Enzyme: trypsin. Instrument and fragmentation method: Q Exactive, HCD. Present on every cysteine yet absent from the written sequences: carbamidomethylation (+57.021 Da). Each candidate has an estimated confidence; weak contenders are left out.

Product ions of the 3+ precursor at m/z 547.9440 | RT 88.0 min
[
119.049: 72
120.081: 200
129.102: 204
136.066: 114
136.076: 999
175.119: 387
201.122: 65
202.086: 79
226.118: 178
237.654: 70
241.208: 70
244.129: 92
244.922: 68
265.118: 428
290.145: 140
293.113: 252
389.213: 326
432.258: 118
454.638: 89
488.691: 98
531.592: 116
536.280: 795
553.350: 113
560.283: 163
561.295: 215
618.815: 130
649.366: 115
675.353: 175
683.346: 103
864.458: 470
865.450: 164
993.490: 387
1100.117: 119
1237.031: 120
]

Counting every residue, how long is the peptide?
14 residues long.

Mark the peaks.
[(120.081, "imm F"), (136.076, "imm Y"), (175.119, "y1"), (244.129, "internal DK"), (265.118, "a2"), (290.145, "y2"), (293.113, "b2"), (389.213, "y3"), (536.280, "y4"), (561.295, "y10++"), (618.815, "y11++"), (649.366, "y5"), (675.353, "y12++"), (993.490, "y9")]

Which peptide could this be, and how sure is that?
YEIDKDTGALFVDR (0.99)